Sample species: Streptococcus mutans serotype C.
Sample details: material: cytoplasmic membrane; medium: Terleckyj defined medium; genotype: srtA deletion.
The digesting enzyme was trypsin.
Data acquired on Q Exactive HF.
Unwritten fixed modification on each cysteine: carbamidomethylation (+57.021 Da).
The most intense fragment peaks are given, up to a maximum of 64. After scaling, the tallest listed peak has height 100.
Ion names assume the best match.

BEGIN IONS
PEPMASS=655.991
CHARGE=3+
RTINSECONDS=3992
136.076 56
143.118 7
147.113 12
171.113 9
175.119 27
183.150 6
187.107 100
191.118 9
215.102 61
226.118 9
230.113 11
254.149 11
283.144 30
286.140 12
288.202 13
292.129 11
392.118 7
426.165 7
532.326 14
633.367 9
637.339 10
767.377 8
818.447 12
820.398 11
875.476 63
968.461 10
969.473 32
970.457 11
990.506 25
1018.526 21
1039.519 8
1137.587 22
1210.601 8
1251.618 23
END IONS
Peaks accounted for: 143.118 internal VA-CO, 147.113 y1, 171.113 internal VA, 187.107 a2, 215.102 b2, 226.118 internal PQ, 286.140 b3, 767.377 y14²⁺, 820.398 y7, 990.506 y9, 1137.587 y10, 1251.618 y11
Candidates, best first:
* DVAFGPQNFGISKEEAEK: 90%
Formula: C87H132N22O30
Explained intensity: 44%
Bond coverage: 8 of 17
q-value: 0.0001
From protein: Energy-coupling factor transporter ATP-binding protein EcfA2 (ecfA2, Q8DRS0)
Location: 106-123
Organism: Streptococcus mutans
Precursor neutral mass: 1964.951 Da